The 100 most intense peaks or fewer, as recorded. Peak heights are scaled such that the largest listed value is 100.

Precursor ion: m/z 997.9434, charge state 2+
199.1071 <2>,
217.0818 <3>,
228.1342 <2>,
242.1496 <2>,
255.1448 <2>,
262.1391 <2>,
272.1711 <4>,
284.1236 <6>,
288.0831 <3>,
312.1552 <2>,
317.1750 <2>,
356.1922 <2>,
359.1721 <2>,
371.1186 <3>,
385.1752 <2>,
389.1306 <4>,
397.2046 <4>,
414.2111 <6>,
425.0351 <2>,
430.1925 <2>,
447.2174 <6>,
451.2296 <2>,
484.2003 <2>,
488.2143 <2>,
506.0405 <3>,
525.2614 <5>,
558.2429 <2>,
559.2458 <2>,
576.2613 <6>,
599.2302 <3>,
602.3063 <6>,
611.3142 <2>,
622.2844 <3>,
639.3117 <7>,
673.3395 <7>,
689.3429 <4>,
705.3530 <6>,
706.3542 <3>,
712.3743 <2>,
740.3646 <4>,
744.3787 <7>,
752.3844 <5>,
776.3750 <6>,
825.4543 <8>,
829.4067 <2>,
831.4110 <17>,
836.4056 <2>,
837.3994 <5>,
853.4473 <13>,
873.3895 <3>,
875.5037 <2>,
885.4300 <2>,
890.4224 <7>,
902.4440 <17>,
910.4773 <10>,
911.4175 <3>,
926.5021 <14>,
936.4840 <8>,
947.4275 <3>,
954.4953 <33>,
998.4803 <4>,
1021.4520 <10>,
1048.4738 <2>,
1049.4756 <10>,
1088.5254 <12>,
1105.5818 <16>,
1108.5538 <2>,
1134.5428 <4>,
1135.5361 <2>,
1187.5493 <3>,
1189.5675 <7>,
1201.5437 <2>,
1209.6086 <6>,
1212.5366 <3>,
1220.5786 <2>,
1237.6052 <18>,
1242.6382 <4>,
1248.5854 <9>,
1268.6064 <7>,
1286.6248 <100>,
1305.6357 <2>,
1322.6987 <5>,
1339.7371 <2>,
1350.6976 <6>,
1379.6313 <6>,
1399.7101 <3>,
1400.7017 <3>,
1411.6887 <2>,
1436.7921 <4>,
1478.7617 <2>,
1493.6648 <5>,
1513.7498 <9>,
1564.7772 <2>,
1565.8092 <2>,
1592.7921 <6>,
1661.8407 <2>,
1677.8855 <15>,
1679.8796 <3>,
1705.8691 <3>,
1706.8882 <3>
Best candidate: TDGDLNMNLMNSLENADK (near certain, 99%)
PTMs: none
Molecular formula: C79H131N23O33S2
Calculated monoisotopic mass: 1993.8721 Da
Precursor mass error: +0.1 ppm
Intensity explained: 15%
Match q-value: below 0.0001
Precursor neutral mass: 1993.872 Da
Stretches of unproven order: G3-D4, N15-A16, D17-K18
Peak labels:
217.0818  b2
262.1391  y2
371.1186  b4-H2O
389.1306  b4
430.1925  y4-NH3
447.2174  y4
484.2003  b5-H2O
558.2429  y5-H2O
559.2458  y5-H2O 13C
576.2613  y5
599.2302  b6-NH3
689.3429  y6
776.3750  y7
873.3895  y8-NH3
890.4224  y8
947.4275  y17 2+
1021.4520  y9
1134.5428  y10
1135.5361  y10 13C
1248.5854  y11
1379.6313  y12
1493.6648  y13

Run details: Experimental condition: organism: Cuerna striata; material: spermatostyles (pooled from several males); extract: SDS-PAGE gel slice, in-gel tryptic digest; fraction: gel slice 2. Digestion of the proteins employed trypsin. Acquisition was done on Orbitrap Fusion Lumos.